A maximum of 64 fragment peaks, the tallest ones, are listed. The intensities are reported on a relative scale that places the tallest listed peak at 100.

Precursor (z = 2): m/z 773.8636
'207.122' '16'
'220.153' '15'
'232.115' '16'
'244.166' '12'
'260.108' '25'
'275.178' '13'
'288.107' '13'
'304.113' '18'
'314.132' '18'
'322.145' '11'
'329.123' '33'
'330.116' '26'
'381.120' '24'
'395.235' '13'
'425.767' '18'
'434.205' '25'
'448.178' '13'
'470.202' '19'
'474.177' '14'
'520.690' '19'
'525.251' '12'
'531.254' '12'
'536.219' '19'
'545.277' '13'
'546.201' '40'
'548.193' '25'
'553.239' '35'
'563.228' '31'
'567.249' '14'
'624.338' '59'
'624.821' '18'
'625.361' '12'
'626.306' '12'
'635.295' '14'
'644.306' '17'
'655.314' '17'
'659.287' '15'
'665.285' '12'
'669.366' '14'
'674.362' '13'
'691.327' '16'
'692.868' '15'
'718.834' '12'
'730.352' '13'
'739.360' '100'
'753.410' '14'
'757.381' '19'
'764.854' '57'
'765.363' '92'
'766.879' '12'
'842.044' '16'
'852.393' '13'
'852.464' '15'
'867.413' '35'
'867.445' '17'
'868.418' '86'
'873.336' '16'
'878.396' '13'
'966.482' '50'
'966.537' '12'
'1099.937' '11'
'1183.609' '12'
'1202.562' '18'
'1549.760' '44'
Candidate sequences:
  QMSSFVQDGSSFVK (confidence 90%)
Mods: none
Calculated mass: 1545.7133 Da
Matched intensity: 39%
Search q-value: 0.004
Precursor neutral mass: 1545.713 Da
Peaks accounted for: 739.360 y7 | 765.363 prec-NH3^2+ | 624.338 y6 | 764.854 prec-H2O^2+ | 966.482 y9 | 867.413 y8 | 329.123 b3-H2O | 563.228 b5-H2O | 330.116 b3-NH3 | 434.205 y8^2+ | 260.108 b2 | 644.306 y12^2+ | 232.115 a2 | 635.295 y12-H2O^2+

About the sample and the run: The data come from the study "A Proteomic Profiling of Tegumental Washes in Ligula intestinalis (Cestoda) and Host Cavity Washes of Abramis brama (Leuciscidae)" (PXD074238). Sample details: extract: PBS wash with protease inhibitors. Digested with trypsin. Acquired on timsTOF Pro.